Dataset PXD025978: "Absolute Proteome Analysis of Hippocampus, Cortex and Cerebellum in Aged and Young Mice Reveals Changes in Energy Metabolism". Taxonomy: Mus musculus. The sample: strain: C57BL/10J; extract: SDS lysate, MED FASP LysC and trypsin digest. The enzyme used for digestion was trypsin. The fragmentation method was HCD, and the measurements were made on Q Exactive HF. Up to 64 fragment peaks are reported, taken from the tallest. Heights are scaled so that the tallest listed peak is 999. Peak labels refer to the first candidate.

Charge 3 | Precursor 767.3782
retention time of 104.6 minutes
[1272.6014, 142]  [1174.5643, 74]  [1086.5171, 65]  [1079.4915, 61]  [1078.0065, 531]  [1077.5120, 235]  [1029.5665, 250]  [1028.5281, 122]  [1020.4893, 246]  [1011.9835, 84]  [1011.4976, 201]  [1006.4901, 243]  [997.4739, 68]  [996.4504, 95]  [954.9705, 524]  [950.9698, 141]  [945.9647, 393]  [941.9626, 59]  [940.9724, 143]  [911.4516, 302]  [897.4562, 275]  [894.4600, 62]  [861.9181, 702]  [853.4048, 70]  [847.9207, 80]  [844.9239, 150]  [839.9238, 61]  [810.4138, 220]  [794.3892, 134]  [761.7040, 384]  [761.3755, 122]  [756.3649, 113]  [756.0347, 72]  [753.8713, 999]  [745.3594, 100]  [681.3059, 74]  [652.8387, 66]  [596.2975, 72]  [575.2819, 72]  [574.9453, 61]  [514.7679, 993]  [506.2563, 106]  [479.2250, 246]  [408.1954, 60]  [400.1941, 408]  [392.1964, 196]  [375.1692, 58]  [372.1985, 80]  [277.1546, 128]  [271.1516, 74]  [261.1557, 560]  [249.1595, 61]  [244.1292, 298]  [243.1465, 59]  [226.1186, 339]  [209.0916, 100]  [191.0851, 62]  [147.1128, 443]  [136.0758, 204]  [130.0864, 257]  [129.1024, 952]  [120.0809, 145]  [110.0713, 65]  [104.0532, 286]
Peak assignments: 147.1128 (y1+ +K) | 261.1557 (y2+ +N) | 392.1964 (y3+ +M) | 479.2250 (y4+ +S) | 681.3059 (y6+ +CV) | 794.3892 (y7+ +L) | 996.4504 (y9+ +SD) | 1272.6014 (y11+ +YL) | 950.9698 (y16++) | 271.1516 (b2+ +NR) | 400.1941 (b3+ +E) | 1028.5281 (b8+) | 514.7679 (b8++) | 596.2975 (b9++ +Y) | 652.8387 (b10++ +L) | 753.8713 (b12++ +SD) | 810.4138 (b13++ +L) | 861.9181 (b14++ +C) | 911.4516 (b15++ +V) | 954.9705 (b16++ +S) | 1020.4893 (b17++ +M) | 1077.5120 (b18++ +N) | 129.1024 (y1-H2O+) | 130.0864 (y1-NH3+) | 243.1465 (y2-H2O+) | 244.1292 (y2-NH3+) | 375.1692 (y3-NH3+) | 941.9626 (y16-H2O++) | 1006.4901 (y17-H2O++) | 1011.4976 (b8-NH3+) | 506.2563 (b8-NH3++) | 1174.5643 (b9-NH3+) | 745.3594 (b12-NH3++) | 853.4048 (b14-NH3++) | 945.9647 (b16-H2O++) | 1011.9835 (b17-NH3++) | 372.1985 (a3+) | 761.3755 (parent-H2O+++) | 761.7040 (parent-NH3+++) | 249.1595 (YL-CO internal) | 277.1546 (YL internal) | 104.0532 (imm(M)) | 120.0809 (imm(F)) | 136.0758 (imm(Y)) | 1078.0065 (b18++ 13C)
Call: NREPRFLDYLSDLCVSMNK
Conf.: 0.98
Lower-ranked matches: nothing close
Chemical formula: C99H158N28O31S2; Calculated mass: 2299.1089 Da; Backbone bonds with an ion: 12 of 18; Protein match: Inositol 1,4,5-trisphosphate-gated calcium channel ITPR1 (Itpr1, P11881); Position in protein: 625-643; Taxon: Mus musculus; Order not fixed by the main ion series: N1-R2, P4-D8, S11-D12